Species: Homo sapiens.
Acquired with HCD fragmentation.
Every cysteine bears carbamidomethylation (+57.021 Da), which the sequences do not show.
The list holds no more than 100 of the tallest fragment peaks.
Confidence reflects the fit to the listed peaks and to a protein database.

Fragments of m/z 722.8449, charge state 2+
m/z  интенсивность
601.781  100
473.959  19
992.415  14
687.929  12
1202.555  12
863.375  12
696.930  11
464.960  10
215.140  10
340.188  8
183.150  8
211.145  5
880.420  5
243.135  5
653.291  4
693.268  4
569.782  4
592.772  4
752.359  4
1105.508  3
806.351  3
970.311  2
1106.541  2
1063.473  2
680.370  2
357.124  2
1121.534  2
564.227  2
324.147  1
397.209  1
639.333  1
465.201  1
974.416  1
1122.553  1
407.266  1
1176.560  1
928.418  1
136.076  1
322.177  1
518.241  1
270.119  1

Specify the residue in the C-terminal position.
G (glycine).

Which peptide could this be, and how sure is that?
EIPIEGLEFM[Oxidation]GHG
Probability correct: 99%
Close rivals: none

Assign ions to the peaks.
270.119,y3
564.227,y5
693.268,y6
806.351,y7
863.375,y8
992.415,y9
1105.508,y10
1202.555,y11
601.781,y11(2+)
243.135,b2
340.188,b3
639.333,b6
928.418,y9-CH4SO
974.416,y9-H2O
569.782,y11-CH4SO(2+)
592.772,y11-H2O(2+)
322.177,b3-H2O
215.140,a2
183.150,int(IP-CO)
211.145,int(IP)
397.209,int(PIEG)

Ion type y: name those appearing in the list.
y3, y5, y6, y7, y8, y9, y10 and y11.

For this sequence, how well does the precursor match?
The error is +3.3 ppm, given a calculated m/z of 722.8425.

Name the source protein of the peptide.
TP53-regulated inhibitor of apoptosis 1 (TRIAP1, O43715), residues 56 to 68.